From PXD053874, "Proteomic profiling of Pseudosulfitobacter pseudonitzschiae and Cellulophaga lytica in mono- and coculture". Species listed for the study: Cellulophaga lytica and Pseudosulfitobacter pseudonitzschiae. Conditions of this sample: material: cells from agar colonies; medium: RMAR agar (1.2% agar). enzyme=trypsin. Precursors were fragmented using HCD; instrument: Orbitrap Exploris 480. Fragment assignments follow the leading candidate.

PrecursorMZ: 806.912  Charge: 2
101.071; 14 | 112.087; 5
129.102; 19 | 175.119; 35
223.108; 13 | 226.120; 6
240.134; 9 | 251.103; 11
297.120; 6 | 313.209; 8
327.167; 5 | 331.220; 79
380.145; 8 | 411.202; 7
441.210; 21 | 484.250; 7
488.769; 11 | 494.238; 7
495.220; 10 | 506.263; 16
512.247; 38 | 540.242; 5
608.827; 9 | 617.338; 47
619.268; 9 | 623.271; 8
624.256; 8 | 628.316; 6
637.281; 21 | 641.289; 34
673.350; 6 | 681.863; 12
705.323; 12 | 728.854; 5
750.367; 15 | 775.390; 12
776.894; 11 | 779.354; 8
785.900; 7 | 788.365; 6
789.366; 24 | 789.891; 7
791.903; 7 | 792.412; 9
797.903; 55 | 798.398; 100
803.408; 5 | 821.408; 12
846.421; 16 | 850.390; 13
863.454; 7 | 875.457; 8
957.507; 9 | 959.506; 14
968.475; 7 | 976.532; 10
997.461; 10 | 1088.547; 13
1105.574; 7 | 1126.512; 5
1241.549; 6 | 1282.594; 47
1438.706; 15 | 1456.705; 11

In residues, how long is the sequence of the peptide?
Its length is 13 residues.

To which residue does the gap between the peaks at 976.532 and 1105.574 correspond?
The interval measures 129.042 and matches glutamate (E), residue mass 129.043.

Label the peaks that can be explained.
| m/z | ion |
|---|---|
| 175.119 | y1 |
| 331.220 | y2 |
| 792.412 | y6 |
| 863.454 | y7 |
| 976.532 | y8 |
| 488.769 | y8++ |
| 1105.574 | y9 |
| 617.338 | y10++ |
| 681.863 | y11++ |
| 251.103 | b2 |
| 380.145 | b3 |
| 637.281 | b5 |
| 750.367 | b6 |
| 821.408 | b7 |
| 411.202 | b7++ |
| 968.475 | b8 |
| 1282.594 | b11 |
| 1438.706 | b12 |
| 313.209 | y2-H2O |
| 628.316 | y5-NH3 |
| 775.390 | y6-NH3 |
| 846.421 | y7-NH3 |
| 959.506 | y8-NH3 |
| 1088.547 | y9-NH3 |
| 608.827 | y10-NH3++ |
| 673.350 | y11-NH3++ |
| 619.268 | b5-H2O |
| 223.108 | a2 |
| 797.903 | precursor-H2O++ |
| 798.398 | precursor-NH3++ |
| 101.071 | immonium Q |
| 112.087 | immonium R-NH3 |

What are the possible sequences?
SYEKELAFQADRR
Assignment confidence: 99%

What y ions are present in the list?
y1, y2, y6, y7, y8, y9, y10 and y11.

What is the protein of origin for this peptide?
Glyceraldehyde-3-phosphate dehydrogenase, type I (Celly_0009, F0REQ2, Cellulophaga lytica), residues 6 to 18.